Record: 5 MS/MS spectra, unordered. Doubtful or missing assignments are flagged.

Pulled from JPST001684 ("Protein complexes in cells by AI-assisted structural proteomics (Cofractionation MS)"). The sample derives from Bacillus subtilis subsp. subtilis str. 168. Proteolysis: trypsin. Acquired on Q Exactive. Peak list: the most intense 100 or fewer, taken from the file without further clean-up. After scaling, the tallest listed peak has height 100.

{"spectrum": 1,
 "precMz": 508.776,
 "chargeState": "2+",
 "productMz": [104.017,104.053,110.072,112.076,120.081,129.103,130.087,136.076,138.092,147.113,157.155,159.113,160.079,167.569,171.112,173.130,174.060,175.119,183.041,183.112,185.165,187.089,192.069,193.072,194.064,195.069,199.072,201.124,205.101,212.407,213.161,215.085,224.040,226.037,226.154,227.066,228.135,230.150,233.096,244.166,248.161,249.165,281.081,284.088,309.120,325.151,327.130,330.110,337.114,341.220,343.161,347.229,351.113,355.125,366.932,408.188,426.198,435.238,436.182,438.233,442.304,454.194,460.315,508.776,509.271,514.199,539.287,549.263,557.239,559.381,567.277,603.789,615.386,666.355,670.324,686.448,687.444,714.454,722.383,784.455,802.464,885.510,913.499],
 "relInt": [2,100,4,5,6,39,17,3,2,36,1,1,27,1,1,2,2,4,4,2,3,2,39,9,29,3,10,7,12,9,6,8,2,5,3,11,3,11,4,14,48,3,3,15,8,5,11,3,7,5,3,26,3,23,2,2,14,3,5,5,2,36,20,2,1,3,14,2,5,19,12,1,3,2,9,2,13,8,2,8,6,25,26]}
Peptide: MT(-h2o)DGAVLVTK - 70%; alternatively MTD(-h2o)GAVLVTK - 20%
From protein: Pyruvate kinase (pyk, P80885)
Assigned peaks for the first candidate:
104.053  imm. M
248.161  y2+
129.103  y1-H2O+
147.113  y1+
347.229  y3+
885.510  y9+
460.315  y4+
559.381  y5+
130.087  y1-NH3+
687.444  y7+
230.150  y2-H2O+
327.130  internal T(-h2o)DGA
199.072  internal T(-h2o)D
670.324  b7+
215.085  b2+
784.455  y8-H2O+
201.124  internal VT
802.464  y8+
213.161  internal VL
557.239  b6+
341.220  internal GAVL
330.110  b3+
249.165  y2+ iso1
343.161  internal DGAV
228.135  internal GAV
185.165  internal VL-CO
183.112  internal VT-H2O
508.776  precursor++
173.130  internal VT-CO
442.304  y4-H2O+
187.089  a2+
171.112  internal AV

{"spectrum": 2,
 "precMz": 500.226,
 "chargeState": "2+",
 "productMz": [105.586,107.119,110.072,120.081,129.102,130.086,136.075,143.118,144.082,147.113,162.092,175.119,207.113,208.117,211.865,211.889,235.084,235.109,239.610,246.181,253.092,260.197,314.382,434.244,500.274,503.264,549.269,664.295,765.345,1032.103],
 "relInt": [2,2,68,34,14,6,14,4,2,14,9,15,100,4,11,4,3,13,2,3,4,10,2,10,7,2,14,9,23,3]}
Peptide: SFTDN[+0.9840]C[+71.0371]LK - 90%
From protein: Aspartate ammonia-lyase (ansB, P26899)
Assigned peaks:
207.113  a2+
120.081  imm. F
765.345  y6+
147.113  y1+
549.269  y4+
129.102  y1-H2O+
235.109  b2+
260.197  y2+
434.244  y3+
664.295  y5+
130.086  y1-NH3+
208.117  a2+ iso1

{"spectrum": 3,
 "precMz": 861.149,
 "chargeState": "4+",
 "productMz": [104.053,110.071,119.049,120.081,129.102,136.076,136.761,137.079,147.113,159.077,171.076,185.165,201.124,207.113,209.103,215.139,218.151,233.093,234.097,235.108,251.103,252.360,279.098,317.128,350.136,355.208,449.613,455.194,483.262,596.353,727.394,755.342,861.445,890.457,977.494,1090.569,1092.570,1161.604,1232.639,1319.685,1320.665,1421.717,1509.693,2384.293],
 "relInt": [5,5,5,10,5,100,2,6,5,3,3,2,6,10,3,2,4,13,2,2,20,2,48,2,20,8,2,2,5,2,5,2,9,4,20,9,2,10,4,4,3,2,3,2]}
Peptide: YDAYDGFVITHGTDTMAYTSAALSYMLQHAK - 90%
Cleavages seen: 14 of 30 | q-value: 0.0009 | From protein: L-asparaginase 1 (ansA, P26900)
Assigned peaks:
136.076  imm. Y
279.098  b2+
251.103  a2+
350.136  b3+
977.494  y8+
207.113  internal AY-CO
1161.604  y10+
120.081  imm. F
1090.569  y9+
355.208  y3+
201.124  y2-NH3+
137.079  imm. Y iso1
129.102  y1-H2O+
727.394  y6+
110.071  imm. H
147.113  y1+
483.262  y4+
104.053  imm. M
1232.639  y11+
890.457  y7+
218.151  y2+
1319.685  y12+
159.077  internal GT
209.103  internal HA
215.139  internal IT
235.108  internal AY
596.353  y5+

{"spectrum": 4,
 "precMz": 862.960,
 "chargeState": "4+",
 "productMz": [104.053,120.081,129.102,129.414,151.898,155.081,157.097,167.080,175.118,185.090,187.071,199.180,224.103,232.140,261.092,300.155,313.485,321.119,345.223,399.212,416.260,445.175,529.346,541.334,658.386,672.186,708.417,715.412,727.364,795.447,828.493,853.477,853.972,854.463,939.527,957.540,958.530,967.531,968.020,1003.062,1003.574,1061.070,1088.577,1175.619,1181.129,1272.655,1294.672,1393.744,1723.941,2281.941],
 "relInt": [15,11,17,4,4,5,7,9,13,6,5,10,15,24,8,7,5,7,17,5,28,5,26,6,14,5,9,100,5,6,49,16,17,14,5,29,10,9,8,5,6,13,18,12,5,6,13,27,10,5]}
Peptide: NQRPIVSVGDEVVKGEILADGPSMELGELALGR - 99%
Cleavages seen: 20 of 32 | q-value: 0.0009 | From protein: DNA-directed RNA polymerase subunit beta (rpoB, P37870)
Assigned peaks:
715.412  y7+
828.493  y8+
957.540  y9+
416.260  y4+
1393.744  b13+
529.346  y5+
232.140  y2+
1088.577  y10+
345.223  y3+
129.102  internal VG-CO
104.053  imm. M
854.463  b16++
658.386  y6+
175.118  y1+
1294.672  b12+
1175.619  y11+
958.530  b18-H2O++
967.531  b18++
167.080  internal PS-H2O
708.417  b6+
261.092  internal ME
157.097  internal VG
300.155  internal GEI
185.090  internal PS
795.447  b7+
1272.655  y12+
1181.129  b23++
187.071  internal GE
399.212  b3+
1003.062  b19++
445.175  internal PSME
939.527  y9-H2O+
155.081  internal GP

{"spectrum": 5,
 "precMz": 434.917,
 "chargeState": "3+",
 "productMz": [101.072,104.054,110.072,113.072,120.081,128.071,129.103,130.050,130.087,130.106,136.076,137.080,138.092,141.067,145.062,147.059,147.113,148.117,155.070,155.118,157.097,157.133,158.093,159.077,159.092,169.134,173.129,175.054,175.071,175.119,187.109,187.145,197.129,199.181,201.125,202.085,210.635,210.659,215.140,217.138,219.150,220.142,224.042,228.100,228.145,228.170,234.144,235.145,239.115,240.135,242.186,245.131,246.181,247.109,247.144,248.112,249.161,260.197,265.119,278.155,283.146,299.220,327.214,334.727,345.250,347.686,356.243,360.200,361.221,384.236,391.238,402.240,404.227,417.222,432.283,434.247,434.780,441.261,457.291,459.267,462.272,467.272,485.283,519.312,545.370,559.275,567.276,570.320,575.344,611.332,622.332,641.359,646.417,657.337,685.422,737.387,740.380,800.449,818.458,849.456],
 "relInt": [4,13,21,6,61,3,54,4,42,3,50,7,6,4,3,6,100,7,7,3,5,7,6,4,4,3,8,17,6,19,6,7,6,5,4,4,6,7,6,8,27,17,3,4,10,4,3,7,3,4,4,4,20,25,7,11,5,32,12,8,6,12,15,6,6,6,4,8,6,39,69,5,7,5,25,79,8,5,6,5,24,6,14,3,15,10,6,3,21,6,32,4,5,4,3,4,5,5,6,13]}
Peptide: RAVGTN(deam)GTLSVVK - 99%
Cleavages seen: 10 of 12 | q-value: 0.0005 | From protein: 33 kDa chaperonin (hslO, P37565)
Assigned peaks:
147.113  y1+
129.103  y1-H2O+
130.087  y1-NH3+
384.236  b4+
432.283  y4+
246.181  y2+
327.214  b3+
545.370  y5+
485.283  b5+
299.220  a3+
228.145  b2+
173.129  y3++
148.117  y1+ iso1
818.458  y8+
457.291  a5+
467.272  b5-H2O+
345.250  y3+
646.417  y6+
740.380  b8-H2O+
800.449  y8-H2O+
356.243  a4+
657.337  b7+
228.170  y2-H2O+
685.422  y7-H2O+
234.144  b5-H2O++
130.106  y1-H2O+ iso1